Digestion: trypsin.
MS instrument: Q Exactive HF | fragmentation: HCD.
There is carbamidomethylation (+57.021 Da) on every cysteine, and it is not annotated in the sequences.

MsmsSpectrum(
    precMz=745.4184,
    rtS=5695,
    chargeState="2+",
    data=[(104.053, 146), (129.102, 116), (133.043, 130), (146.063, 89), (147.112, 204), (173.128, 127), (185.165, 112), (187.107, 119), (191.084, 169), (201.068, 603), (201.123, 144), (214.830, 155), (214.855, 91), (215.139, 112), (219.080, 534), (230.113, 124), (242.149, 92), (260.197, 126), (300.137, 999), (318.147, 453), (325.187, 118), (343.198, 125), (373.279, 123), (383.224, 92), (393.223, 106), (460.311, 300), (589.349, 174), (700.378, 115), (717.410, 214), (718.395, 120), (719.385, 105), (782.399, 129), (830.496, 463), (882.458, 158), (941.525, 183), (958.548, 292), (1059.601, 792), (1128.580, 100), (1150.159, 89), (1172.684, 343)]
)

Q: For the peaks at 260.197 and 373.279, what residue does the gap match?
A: The residue matching the gap of 113.082 is leucine or isoleucine (L/I), residue mass 113.084.

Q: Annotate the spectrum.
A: 147.112 y1, 260.197 y2, 373.279 y3, 460.311 y4, 589.349 y5, 717.410 y6, 830.496 y7, 958.548 y8, 1059.601 y9, 1172.684 y10, 219.080 b2, 318.147 b3, 129.102 y1-H2O, 941.525 y8-NH3, 201.068 b2-H2O, 300.137 b3-H2O, 191.084 a2, 173.128 internal SL-CO, 187.107 internal SV, 201.123 internal SL, 215.139 internal LT, 230.113 internal TQ, 242.149 internal QL, 325.187 internal LTQ-H2O, 343.198 internal LTQ, 104.053 M immonium

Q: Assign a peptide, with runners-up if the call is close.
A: MSVLTQLQESLLK, confident

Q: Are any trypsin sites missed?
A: No.

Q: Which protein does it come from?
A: S-arrestin (Sag, P20443, Mus musculus), residues 98 to 110.

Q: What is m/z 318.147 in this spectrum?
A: At m/z 318.147: b3, corresponding to the first 3 residues (MSV), charge 1+.